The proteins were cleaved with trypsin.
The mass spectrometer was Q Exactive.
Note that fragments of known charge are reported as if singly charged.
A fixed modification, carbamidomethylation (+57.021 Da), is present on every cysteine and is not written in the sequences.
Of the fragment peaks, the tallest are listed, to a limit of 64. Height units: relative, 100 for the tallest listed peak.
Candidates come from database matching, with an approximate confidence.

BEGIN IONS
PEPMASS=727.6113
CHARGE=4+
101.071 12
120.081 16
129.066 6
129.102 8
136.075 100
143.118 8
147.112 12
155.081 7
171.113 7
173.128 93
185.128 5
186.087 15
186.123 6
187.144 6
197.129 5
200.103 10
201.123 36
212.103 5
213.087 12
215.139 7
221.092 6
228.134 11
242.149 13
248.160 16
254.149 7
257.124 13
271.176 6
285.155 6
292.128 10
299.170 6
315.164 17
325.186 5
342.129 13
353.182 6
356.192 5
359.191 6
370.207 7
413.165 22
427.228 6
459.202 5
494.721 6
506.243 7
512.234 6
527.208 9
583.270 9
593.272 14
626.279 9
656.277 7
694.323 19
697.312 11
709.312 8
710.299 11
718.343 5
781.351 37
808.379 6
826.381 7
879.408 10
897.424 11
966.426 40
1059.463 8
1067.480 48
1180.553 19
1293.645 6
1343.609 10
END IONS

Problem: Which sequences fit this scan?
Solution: SINPDEAVAYGAAVQGAILTGQSTSEETK
Reliability: 99%
Other possibilities: none

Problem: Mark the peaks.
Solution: imm(Q) (101.071), internal-GA (129.066), y1-H2O (129.102), imm(Y) (136.075), internal-AV-CO (143.118), y1 (147.112), internal-AV (171.113), a2 (173.128), internal-AI (185.128), internal-QG (186.087), internal-LT-CO (187.144), internal-LT-H2O (197.129), internal-GAA (200.103), b2 (201.123), internal-NP (212.103), internal-PD (213.087), internal-LT (215.139), internal-YG (221.092), internal-IN (228.134), internal-AVA (242.149), y2 (248.160), internal-QGA (257.124), internal-VQG (285.155), internal-AYG (292.128), internal-AVQ (299.170), b3 (315.164), internal-INP (325.186), internal-PDE (342.129), internal-AVQG (356.192), y3-H2O (359.191), internal-AAVQ (370.207), internal-PDEA (413.165), y4 (506.243), internal-PDEAV (512.234), internal-PDEAVA (583.270), y5 (593.272), b6 (656.277), y6 (694.323), b7-H2O (709.312), b7-NH3 (710.299), y7 (781.351), b8-H2O (808.379), b8 (826.381), b9-H2O (879.408), b9 (897.424), y9 (966.426), y10 (1067.480), y11 (1180.553), y12 (1293.645)

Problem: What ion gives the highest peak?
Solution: m/z: 136.075 | Ion: imm(Y) | Description: the immonium ion of tyrosine

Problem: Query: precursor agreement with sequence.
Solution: Calc. m/z 727.6109, error +0.5 ppm.

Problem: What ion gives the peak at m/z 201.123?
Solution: m/z 201.123, ion b2, the first 2 residues (SI), charge 1+.

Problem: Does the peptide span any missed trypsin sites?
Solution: Missed sites: 0.